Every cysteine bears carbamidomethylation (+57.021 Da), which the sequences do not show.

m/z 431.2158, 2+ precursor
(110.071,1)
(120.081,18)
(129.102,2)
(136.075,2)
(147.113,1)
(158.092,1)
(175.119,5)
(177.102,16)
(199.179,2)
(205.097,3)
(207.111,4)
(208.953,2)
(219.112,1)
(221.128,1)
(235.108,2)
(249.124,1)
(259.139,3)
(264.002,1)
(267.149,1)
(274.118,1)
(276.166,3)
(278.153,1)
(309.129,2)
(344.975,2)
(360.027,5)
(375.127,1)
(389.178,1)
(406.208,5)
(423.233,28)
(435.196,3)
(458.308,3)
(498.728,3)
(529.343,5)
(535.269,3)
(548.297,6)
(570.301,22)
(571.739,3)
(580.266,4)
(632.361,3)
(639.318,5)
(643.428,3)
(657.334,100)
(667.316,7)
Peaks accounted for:
175.12: y1
276.17: y2
423.23: y3
570.30: y4
657.33: y5
205.10: b2
158.09: y1-NH3
259.14: y2-NH3
406.21: y3-NH3
639.32: y5-H2O
274.12: b3-H2O
177.10: a2
207.11: int FS-CO
221.13: int FT-CO
235.11: int FS
249.12: int FT
120.08: immonium F
Sequence: GFSFFTR
Reliability: confident, 99%
Could also be: none
PTMs: none | Formula: C42H56N10O10 | Precursor mass error: -1.2 ppm | Explained intensity: 76% | Bond coverage: 5 of 6 | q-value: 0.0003 | Precursor neutral mass: 860.417 Da | Order not shown by the fragments: G1-F2

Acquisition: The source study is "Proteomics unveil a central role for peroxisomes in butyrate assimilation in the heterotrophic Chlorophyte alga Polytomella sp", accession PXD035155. The sample originates from Polytomella sp. SAG 198.80. The sample: strain: SAG 198.80; material: cells; medium: HBP medium with butyrate (1 gC/L); time: exponential growth phase. Digestion enzyme: trypsin. Instrument = Q Exactive HF.